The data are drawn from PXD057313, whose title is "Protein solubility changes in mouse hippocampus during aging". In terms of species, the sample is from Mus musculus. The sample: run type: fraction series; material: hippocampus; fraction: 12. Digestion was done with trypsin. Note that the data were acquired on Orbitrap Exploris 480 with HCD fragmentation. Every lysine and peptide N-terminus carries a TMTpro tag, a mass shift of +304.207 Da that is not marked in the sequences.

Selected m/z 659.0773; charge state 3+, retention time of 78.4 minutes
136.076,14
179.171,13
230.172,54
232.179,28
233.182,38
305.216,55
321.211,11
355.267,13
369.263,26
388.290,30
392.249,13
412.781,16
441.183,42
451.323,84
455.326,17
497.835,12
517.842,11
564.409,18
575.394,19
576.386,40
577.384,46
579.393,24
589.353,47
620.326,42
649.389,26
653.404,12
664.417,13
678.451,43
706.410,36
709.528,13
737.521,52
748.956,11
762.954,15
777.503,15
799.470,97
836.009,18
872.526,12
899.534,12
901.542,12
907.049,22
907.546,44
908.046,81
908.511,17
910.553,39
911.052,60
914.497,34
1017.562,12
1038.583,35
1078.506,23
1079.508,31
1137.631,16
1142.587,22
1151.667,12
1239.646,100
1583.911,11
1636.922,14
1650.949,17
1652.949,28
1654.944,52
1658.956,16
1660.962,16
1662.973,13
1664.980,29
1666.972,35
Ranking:
  SKIGSTDNIK	99%
Error: +8.6 ppm | Cleavages seen: 7 of 9 | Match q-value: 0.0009 | Organism: Mus musculus | Observed mass: 1974.210 Da
Assigned peaks:
451.323	y1
305.216	intact tag
678.451	y3
706.410	b8^2+
1038.583	y7
649.389	b7^2+
564.409	y2
412.781	b2^2+
762.954	b9^2+
392.249	b1
1151.667	y8
497.835	b4^2+
653.404	p-17^3+